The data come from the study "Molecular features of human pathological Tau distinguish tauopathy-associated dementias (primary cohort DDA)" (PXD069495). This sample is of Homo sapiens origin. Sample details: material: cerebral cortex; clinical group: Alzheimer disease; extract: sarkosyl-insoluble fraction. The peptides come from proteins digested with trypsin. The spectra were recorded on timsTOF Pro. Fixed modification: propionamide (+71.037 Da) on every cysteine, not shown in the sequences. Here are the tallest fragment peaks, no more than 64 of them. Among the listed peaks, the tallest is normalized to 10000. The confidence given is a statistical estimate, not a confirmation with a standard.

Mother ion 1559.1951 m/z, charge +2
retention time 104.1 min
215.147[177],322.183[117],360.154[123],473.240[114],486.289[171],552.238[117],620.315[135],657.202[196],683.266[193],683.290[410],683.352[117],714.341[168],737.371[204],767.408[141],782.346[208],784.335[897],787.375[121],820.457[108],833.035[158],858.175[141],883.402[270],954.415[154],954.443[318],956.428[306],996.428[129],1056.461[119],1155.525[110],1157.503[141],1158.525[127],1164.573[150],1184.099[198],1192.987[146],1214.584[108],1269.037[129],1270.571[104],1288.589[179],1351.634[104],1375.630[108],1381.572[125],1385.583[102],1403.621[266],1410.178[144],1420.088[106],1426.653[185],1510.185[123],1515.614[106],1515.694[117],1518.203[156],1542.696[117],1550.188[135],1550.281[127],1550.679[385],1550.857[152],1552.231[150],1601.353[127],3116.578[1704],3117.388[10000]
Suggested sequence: MDLIDLEDETIDAEVM[Oxidation]NSLAVTMDDFR [0.90]
Modified residues: oxidation on M16
Formula: C130H209N31O51S3
Theoretical neutral mass: 3116.3876 Da
Precursor error: -3.8 ppm
Backbone bonds with an ion: 10 of 26
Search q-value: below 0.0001
From protein: Transitional endoplasmic reticulum ATPase (VCP, P55072)
Position in protein: 427-453
Order taken from the database: M1-L3, D5-I11, A13-L19, F26-R27
What each peak is: y(2) 322.183, b(3) 360.154, b(4) 473.240, y(4) 552.238, y(5) 683.290, b(6)-H2O 683.352, y(6) 784.335, y(7) 883.402, y(8) 954.443, b(9)-H2O 1056.461, b(10)-H2O 1157.503, b(11)-H2O 1270.571, b(11) 1288.589, y(12)-CH4SO 1351.634, a(12) 1375.630, b(12) 1403.621, precursor-H2O 2+ 1550.188, precursor-NH3 2+ 1550.679, precursor 3117.388